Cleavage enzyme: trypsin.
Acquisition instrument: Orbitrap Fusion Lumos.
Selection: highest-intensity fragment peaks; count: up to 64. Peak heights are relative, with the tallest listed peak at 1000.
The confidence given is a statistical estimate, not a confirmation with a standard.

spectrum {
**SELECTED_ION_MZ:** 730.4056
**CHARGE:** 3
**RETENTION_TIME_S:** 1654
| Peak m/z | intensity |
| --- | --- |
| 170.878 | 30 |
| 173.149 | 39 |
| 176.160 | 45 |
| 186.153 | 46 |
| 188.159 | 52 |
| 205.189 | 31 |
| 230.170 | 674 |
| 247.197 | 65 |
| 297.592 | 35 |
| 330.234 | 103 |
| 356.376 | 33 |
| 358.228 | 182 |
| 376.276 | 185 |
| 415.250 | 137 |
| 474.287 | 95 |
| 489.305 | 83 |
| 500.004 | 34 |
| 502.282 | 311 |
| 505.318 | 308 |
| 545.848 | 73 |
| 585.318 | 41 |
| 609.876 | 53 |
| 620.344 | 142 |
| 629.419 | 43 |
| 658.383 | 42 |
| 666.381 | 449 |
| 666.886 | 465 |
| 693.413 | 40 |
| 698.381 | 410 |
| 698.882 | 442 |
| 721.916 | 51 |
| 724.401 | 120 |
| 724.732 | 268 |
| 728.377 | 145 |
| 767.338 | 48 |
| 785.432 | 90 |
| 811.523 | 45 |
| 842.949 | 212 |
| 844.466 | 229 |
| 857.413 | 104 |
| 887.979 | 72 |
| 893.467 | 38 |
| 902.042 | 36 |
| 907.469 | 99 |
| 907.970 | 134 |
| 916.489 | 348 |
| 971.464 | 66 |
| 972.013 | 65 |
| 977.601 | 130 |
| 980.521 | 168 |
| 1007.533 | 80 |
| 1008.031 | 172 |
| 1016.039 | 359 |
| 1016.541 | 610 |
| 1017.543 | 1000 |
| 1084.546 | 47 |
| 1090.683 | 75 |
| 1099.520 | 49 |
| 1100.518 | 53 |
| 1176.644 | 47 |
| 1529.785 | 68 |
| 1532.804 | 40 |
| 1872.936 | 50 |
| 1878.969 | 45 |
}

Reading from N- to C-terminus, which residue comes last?
Lysine, symbol K.

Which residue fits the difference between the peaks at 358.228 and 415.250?
The gap is 57.022, which matches glycine (G), residue mass 57.021.

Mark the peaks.
intact tag 230.17; a1 330.23; b1 358.23; y1 376.28; b2 415.25; a3 474.29; y4²⁺ 489.31; b3 502.28; y2 505.32; y5²⁺ 545.85; y6²⁺ 609.88; y3 620.34; y7-NH3²⁺ 658.38; precursor-H2O³⁺ 724.40; precursor-NH3³⁺ 724.73; b5 728.38; b10²⁺ 785.43; b11²⁺ 842.95; y10²⁺ 844.47; b6 857.41; y11²⁺ 887.98; b12²⁺ 907.47; b12²⁺ iso1 907.97; y12²⁺ 916.49; b7 971.46; y4 977.60; y5 1090.68; b8 1099.52; b8 iso1 1100.52

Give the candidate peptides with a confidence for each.
  [TMT6plex]-QGSPEENQIK[TMT6plex]DEK[TMT6plex], 0.99

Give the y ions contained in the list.
y1, y2, y3, y4, y5, y6, y10, y11 and y12.

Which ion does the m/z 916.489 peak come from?
The peak at m/z 916.489 is the ion y12²⁺, which here means the last 12 residues (GSPEENQIKDEK), charge 2+.